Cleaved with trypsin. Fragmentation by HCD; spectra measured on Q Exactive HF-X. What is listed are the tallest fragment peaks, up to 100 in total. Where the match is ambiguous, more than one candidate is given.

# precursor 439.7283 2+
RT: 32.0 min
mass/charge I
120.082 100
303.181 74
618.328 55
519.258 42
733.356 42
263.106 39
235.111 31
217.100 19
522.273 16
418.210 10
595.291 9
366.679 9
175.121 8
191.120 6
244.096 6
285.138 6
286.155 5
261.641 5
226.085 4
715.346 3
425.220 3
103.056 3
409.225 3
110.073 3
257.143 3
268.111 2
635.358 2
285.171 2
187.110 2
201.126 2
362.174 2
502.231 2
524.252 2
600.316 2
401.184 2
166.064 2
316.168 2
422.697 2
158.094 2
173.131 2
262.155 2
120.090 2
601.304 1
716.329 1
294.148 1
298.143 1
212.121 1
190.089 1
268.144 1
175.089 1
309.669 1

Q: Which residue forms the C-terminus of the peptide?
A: The residue is arginine (R).

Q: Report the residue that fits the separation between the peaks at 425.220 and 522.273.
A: A residue mass of 97.053, that of proline (P), matches the observed gap of 97.053.

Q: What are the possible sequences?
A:
- ENLPYSR, near certain

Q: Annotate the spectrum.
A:
618.328: y5-NH3
522.273: y4
175.121: y1
244.096: b2
261.641: y4++
226.085: b2-H2O
425.220: y3
635.358: y5
158.094: y1-NH3
262.155: y2
309.669: y5-NH3++
Another precursor seems to contribute: FDVTDQR [z=2] - b2 263.106, y2 303.181, b3 362.174, y3 418.210, y4 519.258, y6 733.356